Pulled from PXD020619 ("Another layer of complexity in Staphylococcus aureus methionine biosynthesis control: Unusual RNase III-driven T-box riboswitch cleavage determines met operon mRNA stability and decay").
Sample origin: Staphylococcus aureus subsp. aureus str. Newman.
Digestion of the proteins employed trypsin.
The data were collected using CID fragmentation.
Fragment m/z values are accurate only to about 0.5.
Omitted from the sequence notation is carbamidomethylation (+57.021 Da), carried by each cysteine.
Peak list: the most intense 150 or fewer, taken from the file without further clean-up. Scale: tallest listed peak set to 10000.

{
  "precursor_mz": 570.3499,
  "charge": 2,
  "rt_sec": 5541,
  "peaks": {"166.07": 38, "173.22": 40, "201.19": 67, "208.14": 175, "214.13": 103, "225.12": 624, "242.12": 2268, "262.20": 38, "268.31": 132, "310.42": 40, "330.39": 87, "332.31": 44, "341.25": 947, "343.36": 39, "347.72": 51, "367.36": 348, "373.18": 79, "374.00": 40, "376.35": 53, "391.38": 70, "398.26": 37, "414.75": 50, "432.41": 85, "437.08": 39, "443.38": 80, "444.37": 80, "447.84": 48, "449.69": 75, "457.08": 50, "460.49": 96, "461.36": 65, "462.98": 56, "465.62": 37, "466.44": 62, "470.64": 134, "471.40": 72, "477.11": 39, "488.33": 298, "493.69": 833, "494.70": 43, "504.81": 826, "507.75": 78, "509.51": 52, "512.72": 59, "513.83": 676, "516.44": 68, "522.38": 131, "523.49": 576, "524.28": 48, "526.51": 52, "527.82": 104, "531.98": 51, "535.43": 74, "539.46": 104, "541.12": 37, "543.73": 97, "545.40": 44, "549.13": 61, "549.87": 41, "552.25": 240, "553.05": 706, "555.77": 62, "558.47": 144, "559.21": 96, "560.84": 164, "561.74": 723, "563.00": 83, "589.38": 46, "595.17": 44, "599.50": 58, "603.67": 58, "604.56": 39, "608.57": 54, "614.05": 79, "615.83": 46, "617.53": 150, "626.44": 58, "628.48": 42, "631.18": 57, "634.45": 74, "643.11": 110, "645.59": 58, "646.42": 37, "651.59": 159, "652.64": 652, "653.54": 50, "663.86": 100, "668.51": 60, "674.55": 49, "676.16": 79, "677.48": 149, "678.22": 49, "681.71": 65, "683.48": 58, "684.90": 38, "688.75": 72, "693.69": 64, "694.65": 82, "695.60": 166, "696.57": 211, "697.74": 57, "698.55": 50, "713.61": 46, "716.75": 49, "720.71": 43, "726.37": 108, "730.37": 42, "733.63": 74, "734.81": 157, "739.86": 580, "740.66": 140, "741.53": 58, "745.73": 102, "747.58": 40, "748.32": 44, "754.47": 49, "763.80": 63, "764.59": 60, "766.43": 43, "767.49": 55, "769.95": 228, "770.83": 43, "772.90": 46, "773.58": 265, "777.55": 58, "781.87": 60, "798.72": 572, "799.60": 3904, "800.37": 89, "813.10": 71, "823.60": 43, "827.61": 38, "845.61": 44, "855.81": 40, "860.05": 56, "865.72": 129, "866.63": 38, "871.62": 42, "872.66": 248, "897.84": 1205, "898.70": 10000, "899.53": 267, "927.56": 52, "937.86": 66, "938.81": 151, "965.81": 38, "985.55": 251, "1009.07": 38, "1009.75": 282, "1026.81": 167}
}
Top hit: IQVFEGVVIK[Label:13C(6)15N(2)]
Match confidence: confident, 99%
Calculated monoisotopic mass: 1138.6841 Da; Explained intensity: 62%; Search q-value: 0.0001; Source protein: Large ribosomal subunit protein bL19 (rplS, A6QGE1); Organism: Staphylococcus aureus; Measured neutral mass: 1138.685 Da; Residues whose order the peaks leave open: G6-V7
Peak annotations:
m/z 367.36: y3
m/z 523.49: y5
m/z 652.64: y6
m/z 799.60: y7
m/z 898.70: y8
m/z 513.83: y9^2
m/z 242.12: b2
m/z 341.25: b3
m/z 488.33: b4
m/z 773.58: b7
m/z 872.66: b8
m/z 985.55: b9
m/z 1009.75: y9-17
m/z 504.81: y9-18^2
m/z 225.12: b2-17
m/z 653.54: y6 M+1
m/z 899.53: y8 M+1